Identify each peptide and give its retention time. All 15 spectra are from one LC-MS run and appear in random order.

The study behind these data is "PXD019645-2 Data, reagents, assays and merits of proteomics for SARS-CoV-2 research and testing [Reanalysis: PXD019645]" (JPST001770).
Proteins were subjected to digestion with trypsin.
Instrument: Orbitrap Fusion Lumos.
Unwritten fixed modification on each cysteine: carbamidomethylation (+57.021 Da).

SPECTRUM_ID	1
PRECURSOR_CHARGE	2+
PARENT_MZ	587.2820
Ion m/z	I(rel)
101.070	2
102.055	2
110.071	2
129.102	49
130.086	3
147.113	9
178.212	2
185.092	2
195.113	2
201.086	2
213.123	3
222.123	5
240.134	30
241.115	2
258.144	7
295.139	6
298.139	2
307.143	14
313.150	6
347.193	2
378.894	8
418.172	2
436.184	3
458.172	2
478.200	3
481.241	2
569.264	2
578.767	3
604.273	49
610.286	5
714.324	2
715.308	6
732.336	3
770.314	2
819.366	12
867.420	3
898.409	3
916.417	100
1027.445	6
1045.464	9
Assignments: 101.07 = Q immonium, 102.06 = E immonium, 129.10 = y1-H2O, 130.09 = y1-NH3, 147.11 = y1, 185.09 = int. PS, 201.09 = int. AE, 240.13 = b2-H2O, 241.12 = b2-NH3, 258.14 = b2, 295.14 = int. PSQ-H2O, 298.14 = int. PAE, 307.14 = y2, 313.15 = int. PSQ, 418.17 = y3-H2O, 436.18 = y3, 458.17 = int. PAEC, 481.24 = int. PSQPA, 578.77 = parent-NH3++, 604.27 = y5, 610.29 = int. PSQPAE, 714.32 = y6-H2O, 715.31 = y6-NH3, 732.34 = y6, 819.37 = y7, 867.42 = b8, 898.41 = y8-H2O, 916.42 = y8, 1027.45 = b9, 1045.46 = y9
Putative peptide: KEPSQPAECK [0.99]
RT (min): 2.4

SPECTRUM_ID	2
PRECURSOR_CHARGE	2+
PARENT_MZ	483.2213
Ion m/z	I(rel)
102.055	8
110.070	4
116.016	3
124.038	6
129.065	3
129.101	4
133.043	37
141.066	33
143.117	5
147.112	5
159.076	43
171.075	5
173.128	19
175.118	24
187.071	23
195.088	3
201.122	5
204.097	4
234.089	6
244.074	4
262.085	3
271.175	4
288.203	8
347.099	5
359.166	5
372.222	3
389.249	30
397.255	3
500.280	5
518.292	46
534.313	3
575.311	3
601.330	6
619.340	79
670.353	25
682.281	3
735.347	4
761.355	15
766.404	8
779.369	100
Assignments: 102.06 = E immonium, 133.04 = C(cam) immonium, 159.08 = a2, 175.12 = y1, 187.07 = b2, 234.09 = int. CT-CO, 244.07 = int. CT-H2O, 262.09 = int. CT, 271.18 = y2-NH3, 288.20 = y2, 347.10 = b3, 372.22 = y3-NH3, 389.25 = y3, 500.28 = y4-H2O, 518.29 = y4, 601.33 = y5-H2O, 619.34 = y5, 761.36 = y6-H2O, 779.37 = y6
Putative peptide: GECTETLR [0.99]
RT (min): 4.2

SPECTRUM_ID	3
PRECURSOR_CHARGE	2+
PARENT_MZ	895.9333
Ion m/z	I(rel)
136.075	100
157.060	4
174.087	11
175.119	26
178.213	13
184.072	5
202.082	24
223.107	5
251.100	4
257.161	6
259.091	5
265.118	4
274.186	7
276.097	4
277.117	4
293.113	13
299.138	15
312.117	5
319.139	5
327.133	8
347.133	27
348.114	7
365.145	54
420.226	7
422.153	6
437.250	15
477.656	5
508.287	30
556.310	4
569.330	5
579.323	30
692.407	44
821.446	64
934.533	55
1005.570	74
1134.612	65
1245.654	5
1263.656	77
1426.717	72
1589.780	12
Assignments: 136.08 = Y immonium, 174.09 = a2, 175.12 = y1, 184.07 = b2-H2O, 202.08 = b2, 223.11 = int. SY-CO, 251.10 = int. SY, 257.16 = y2-NH3, 259.09 = int. EE, 265.12 = int. YE-CO, 274.19 = y2, 293.11 = int. YE, 299.14 = int. YY-CO, 327.13 = int. YY, 347.13 = b3-H2O, 365.15 = b3, 420.23 = y3-NH3, 422.15 = int. YEE, 437.25 = y3, 508.29 = y4, 579.32 = y5, 692.41 = y6, 821.45 = y7, 934.53 = y8, 1005.57 = y9, 1134.61 = y10, 1245.65 = y11-H2O, 1263.66 = y11, 1426.72 = y12, 1589.78 = y13
Putative peptide: NSYYEEALELAAYVR [0.99]
RT (min): 16.2

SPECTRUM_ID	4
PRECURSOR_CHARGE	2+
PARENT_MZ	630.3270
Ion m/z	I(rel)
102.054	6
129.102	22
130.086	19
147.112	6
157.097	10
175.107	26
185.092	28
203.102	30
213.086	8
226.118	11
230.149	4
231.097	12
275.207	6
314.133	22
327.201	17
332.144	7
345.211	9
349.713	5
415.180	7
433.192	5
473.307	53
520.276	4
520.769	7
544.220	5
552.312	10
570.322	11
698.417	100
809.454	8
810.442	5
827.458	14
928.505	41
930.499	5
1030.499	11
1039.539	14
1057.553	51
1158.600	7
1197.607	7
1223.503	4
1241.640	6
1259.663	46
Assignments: 102.05 = E immonium, 129.10 = y1-H2O, 130.09 = y1-NH3, 147.11 = y1, 175.11 = a2, 185.09 = b2-H2O, 203.10 = b2, 213.09 = int. TE-H2O, 226.12 = int. PQ, 230.15 = int. TK, 231.10 = int. TE, 275.21 = y2, 314.13 = b3-H2O, 327.20 = int. PTK, 332.14 = b3, 349.71 = y6++, 415.18 = b4-H2O, 433.19 = b4, 473.31 = y4, 520.28 = y9-H2O++, 520.77 = y9-NH3++, 544.22 = b5-H2O, 552.31 = int. PQPTK, 698.42 = y6, 809.45 = y7-H2O, 810.44 = y7-NH3, 827.46 = y7, 928.51 = y8, 1039.54 = y9-H2O, 1057.55 = y9, 1158.60 = y10
Putative peptide: TTETEPQPTKK [0.99]
RT (min): 2.5

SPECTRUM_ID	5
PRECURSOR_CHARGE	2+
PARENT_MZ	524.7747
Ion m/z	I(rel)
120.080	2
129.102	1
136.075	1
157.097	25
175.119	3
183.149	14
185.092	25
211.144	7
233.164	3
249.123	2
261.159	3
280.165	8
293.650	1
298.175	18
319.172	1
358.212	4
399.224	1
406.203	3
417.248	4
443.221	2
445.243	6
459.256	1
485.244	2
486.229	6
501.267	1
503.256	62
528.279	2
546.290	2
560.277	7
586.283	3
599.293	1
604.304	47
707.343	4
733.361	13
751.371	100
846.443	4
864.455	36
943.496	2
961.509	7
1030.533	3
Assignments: 120.08 = F immonium, 157.10 = a2, 175.12 = y1, 183.15 = int. PI-CO, 185.09 = b2, 211.14 = int. PI, 233.16 = int. IF-CO, 249.12 = int. FT, 261.16 = int. IF, 280.17 = b3-H2O, 293.65 = y6-H2O++, 298.18 = b3, 319.17 = y3, 358.21 = int. PIF, 406.20 = y4, 417.25 = a4, 445.24 = b4, 459.26 = int. PIFT, 485.24 = y5-H2O, 486.23 = y5-NH3, 503.26 = y5, 528.28 = b5-H2O, 546.29 = b5, 604.30 = y6, 733.36 = y7-H2O, 751.37 = y7, 846.44 = y8-H2O, 864.46 = y8, 943.50 = y9-H2O, 961.51 = y9
Putative peptide: SPIFTPSSGR [0.99]
RT (min): 7.4

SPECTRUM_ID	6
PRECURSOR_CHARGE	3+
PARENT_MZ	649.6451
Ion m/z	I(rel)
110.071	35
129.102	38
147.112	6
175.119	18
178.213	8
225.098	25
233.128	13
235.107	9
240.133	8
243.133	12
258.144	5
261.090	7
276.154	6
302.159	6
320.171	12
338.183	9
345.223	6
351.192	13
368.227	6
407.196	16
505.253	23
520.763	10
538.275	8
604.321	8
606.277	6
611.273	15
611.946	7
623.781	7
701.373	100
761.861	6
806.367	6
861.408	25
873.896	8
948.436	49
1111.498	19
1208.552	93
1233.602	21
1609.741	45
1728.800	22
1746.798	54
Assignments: 110.07 = H immonium, 175.12 = y1, 225.10 = int. SH, 240.13 = int. EK-H2O, 258.14 = int. EK, 320.17 = b3-H2O, 338.18 = b3, 345.22 = y3, 351.19 = y6++, 505.25 = y4, 604.32 = y5, 611.27 = b6, 611.95 = y16+++, 623.78 = b11++, 701.37 = y6, 761.86 = y13++, 861.41 = y7, 873.90 = y15++, 948.44 = y8, 1111.50 = y9, 1208.55 = y10, 1609.74 = y14, 1728.80 = y15-H2O, 1746.80 = y15
Putative peptide: LSHSGEKPYSCPVCGLR [0.99]
RT (min): 5.9

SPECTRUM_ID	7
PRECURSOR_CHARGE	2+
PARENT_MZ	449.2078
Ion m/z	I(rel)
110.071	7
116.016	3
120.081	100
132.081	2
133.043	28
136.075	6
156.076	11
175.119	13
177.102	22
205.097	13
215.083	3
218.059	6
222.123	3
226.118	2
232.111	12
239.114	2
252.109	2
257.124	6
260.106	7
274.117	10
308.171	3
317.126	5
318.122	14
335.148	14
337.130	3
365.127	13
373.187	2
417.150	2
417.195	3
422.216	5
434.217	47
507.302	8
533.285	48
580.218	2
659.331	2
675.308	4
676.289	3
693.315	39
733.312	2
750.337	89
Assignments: 120.08 = F immonium, 133.04 = C(cam) immonium, 175.12 = y1, 177.10 = a2, 205.10 = b2, 218.06 = int. GC, 232.11 = int. CV-CO, 260.11 = int. CV, 317.13 = int. GCV, 318.12 = y2-NH3, 335.15 = y2, 337.13 = a3, 365.13 = b3, 417.20 = y3-NH3, 434.22 = y3, 533.29 = y4, 676.29 = y5-NH3, 693.32 = y5, 733.31 = y6-NH3, 750.34 = y6
Putative peptide: FGCVVCR [0.99]
RT (min): 6.1

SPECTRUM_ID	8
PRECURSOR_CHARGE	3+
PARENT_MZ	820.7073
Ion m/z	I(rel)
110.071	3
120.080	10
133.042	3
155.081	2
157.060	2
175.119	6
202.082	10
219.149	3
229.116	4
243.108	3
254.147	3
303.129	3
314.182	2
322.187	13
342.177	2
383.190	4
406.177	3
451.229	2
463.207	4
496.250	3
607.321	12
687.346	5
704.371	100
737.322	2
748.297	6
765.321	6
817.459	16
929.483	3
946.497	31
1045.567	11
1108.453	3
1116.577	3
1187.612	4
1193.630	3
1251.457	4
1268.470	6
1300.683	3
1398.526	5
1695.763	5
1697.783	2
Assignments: 110.07 = H immonium, 120.08 = F immonium, 133.04 = C(cam) immonium, 155.08 = int. GP, 175.12 = y1, 202.08 = b2, 229.12 = int. VE, 254.15 = int. PGV, 303.13 = b3, 322.19 = y2, 383.19 = int. PGVE, 451.23 = y3, 607.32 = y5, 687.35 = y6-NH3, 704.37 = y6, 748.30 = b8-NH3, 765.32 = b8, 817.46 = y7, 946.50 = y8, 1045.57 = y9, 1108.45 = b11, 1251.46 = b12-NH3, 1268.47 = b12, 1398.53 = b13-NH3, 1695.76 = y14
Putative peptide: SNTGPNGHPDMCFVELPGVEFR [0.99]
RT (min): 13.5

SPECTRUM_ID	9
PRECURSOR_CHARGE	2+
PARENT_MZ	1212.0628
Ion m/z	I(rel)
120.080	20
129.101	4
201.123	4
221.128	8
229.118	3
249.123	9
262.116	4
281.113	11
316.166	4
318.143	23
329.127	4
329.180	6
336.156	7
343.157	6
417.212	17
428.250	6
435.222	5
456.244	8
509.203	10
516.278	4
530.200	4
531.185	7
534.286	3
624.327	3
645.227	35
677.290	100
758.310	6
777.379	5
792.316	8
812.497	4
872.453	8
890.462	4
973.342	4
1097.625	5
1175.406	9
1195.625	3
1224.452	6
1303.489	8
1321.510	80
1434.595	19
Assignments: 120.08 = F immonium, 129.10 = y1-H2O, 201.12 = int. DL-CO, 221.13 = a2, 229.12 = int. DL, 249.12 = b2, 318.14 = b3-H2O, 329.13 = int. PAC, 336.16 = b3, 343.16 = int. VAGD, 417.21 = b4-H2O, 435.22 = b4, 509.20 = y4, 516.28 = b5-H2O, 530.20 = int. PGSCQ, 531.19 = int. PACSD, 534.29 = b5, 645.23 = int. PGSCQD, 677.29 = y6, 777.38 = b8, 792.32 = y7, 872.45 = b9-H2O, 890.46 = b9, 1224.45 = y11, 1303.49 = y12-H2O, 1321.51 = y12, 1434.60 = y13
Putative peptide: TFSVVAGDLVLPGSCQDPACSDK [0.99]
RT (min): 14.3

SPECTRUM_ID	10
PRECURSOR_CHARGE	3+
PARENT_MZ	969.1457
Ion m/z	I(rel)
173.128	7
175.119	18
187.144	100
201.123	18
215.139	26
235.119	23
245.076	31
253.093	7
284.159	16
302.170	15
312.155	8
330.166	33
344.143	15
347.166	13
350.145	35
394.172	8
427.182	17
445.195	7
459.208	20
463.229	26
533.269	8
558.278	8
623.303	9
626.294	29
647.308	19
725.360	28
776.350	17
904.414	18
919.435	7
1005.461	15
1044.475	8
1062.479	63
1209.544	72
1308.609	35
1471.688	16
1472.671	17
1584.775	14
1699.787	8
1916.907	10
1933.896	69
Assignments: 173.13 = int. VT-CO, 175.12 = y1, 187.14 = a2, 201.12 = int. VT, 215.14 = b2, 235.12 = int. PH, 245.08 = int. DE, 253.09 = int. HD, 302.17 = a3, 312.16 = b3-H2O, 330.17 = b3, 344.14 = int. DEV, 347.17 = y3, 350.15 = int. PHD, 445.20 = int. DEVT, 459.21 = b4, 463.23 = int. IPHD, 533.27 = y5, 558.28 = b5, 626.29 = int. PHDIY, 647.31 = y6, 725.36 = int. PHDIYV, 776.35 = y7, 904.41 = y8, 1005.46 = y9, 1044.48 = y10-H2O, 1062.48 = y10, 1209.54 = y11, 1308.61 = y12, 1471.69 = y13, 1584.78 = y14, 1699.79 = y15, 1916.91 = y17-NH3, 1933.90 = y17
Putative peptide: TLDEVTVTIPHDIYVFGTQENSVGDR [0.99]
RT (min): 14.9

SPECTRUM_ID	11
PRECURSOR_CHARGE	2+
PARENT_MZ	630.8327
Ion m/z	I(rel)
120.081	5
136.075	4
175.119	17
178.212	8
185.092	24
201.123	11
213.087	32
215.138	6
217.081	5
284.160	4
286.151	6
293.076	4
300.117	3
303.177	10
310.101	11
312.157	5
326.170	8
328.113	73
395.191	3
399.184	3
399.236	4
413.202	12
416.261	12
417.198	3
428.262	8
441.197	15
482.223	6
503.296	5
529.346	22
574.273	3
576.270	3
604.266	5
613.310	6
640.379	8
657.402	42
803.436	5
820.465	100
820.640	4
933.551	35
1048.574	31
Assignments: 136.08 = Y immonium, 175.12 = y1, 185.09 = a2, 213.09 = b2, 286.15 = y2-NH3, 300.12 = a3, 303.18 = y2, 310.10 = b3-H2O, 326.17 = int. PDL, 328.11 = b3, 399.24 = y3-NH3, 413.20 = a4, 416.26 = y3, 441.20 = b4, 529.35 = y4, 604.27 = b5, 640.38 = y5-NH3, 657.40 = y5, 803.44 = y6-NH3, 820.47 = y6, 933.55 = y7, 1048.57 = y8
Putative peptide: DPDLYQLLQR [0.99]
RT (min): 14.3

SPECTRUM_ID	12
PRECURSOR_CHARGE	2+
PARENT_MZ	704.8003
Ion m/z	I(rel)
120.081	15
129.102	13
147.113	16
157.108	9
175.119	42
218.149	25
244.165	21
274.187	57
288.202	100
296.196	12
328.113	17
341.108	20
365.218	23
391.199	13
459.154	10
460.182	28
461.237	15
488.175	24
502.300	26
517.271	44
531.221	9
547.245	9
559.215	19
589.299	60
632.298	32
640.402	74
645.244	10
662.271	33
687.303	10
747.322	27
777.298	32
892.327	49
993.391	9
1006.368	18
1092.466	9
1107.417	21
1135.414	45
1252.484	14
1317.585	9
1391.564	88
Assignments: 157.11 = y1-H2O, 175.12 = y1, 274.19 = y2, 517.27 = y4, 547.25 = b4, 632.30 = y5, 645.24 = b5-NH3, 662.27 = b5, 747.32 = y6, 777.30 = b6, 892.33 = b7, 993.39 = y8, 1006.37 = b8, 1092.47 = y9, 1107.42 = a9, 1135.41 = b9, 1252.48 = y10
Putative peptide: RCVMDDDNEVR [0.99]
RT (min): 4.6

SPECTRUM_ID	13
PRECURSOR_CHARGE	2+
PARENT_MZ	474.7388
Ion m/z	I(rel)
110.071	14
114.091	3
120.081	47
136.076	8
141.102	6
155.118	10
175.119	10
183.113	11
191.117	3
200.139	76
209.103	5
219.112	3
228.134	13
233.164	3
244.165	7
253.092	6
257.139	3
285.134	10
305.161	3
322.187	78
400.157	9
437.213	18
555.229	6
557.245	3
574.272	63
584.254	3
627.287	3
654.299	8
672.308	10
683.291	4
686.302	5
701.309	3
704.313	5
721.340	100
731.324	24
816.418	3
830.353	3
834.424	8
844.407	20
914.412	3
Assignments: 110.07 = H immonium, 120.08 = F immonium, 175.12 = y1, 200.14 = a2, 228.13 = b2, 253.09 = int. HD, 257.14 = int. FH-CO, 285.13 = int. FH, 305.16 = y2-NH3, 322.19 = y2, 400.16 = int. FHD, 437.21 = y3, 557.25 = y4-NH3, 574.27 = y4, 627.29 = b5, 704.31 = y5-NH3, 721.34 = y5, 816.42 = y6-H2O, 834.42 = y6
Putative peptide: NIFHDFR [0.99]
RT (min): 8.0

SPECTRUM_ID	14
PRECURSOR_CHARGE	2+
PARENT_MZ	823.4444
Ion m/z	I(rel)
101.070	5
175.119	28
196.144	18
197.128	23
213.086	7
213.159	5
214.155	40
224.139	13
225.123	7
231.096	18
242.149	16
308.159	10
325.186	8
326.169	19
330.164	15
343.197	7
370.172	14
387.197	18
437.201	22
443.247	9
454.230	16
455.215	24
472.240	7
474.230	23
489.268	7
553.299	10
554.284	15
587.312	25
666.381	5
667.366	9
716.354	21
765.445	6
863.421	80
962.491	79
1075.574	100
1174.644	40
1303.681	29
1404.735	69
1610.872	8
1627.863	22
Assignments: 101.07 = a1, 175.12 = y1, 213.09 = int. PD, 213.16 = int. VL, 214.16 = a2, 224.14 = b2-H2O, 225.12 = b2-NH3, 231.10 = int. TE, 242.15 = b2, 325.19 = b3-H2O, 326.17 = b3-NH3, 330.16 = int. TEV, 343.20 = b3, 370.17 = y3-NH3, 387.20 = y3, 443.25 = int. LTEV, 454.23 = b4-H2O, 455.22 = b4-NH3, 472.24 = b4, 474.23 = y4, 489.27 = int. LVFE, 553.30 = b5-H2O, 554.28 = b5-NH3, 587.31 = y5, 666.38 = b6-H2O, 667.37 = b6-NH3, 716.35 = y6, 765.45 = b7-H2O, 863.42 = y7, 962.49 = y8, 1075.57 = y9, 1174.64 = y10, 1303.68 = y11, 1404.74 = y12
Putative peptide: QLTEVLVFELSPDR [0.99]
RT (min): 15.7

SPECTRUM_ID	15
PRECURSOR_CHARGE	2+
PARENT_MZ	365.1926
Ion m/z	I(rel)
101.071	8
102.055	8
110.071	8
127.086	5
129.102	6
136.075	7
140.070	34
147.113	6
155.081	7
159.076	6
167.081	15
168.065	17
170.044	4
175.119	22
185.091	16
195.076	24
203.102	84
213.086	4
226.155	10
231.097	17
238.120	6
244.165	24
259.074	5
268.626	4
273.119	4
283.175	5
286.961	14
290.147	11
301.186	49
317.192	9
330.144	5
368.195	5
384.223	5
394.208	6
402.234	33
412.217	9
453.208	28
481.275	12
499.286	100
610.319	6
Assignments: 102.06 = E immonium, 127.09 = int. GP-CO, 129.10 = y1-H2O, 147.11 = y1, 155.08 = int. GP, 159.08 = int. TG, 203.10 = a2, 213.09 = b2-H2O, 226.16 = y2-H2O, 231.10 = b2, 244.17 = y2, 283.18 = y3-H2O, 301.19 = y3, 384.22 = y4-H2O, 402.23 = y4, 481.28 = y5-H2O, 499.29 = y5, 610.32 = y6-H2O
Putative peptide: TEPTGPK [0.99]
RT (min): 2.6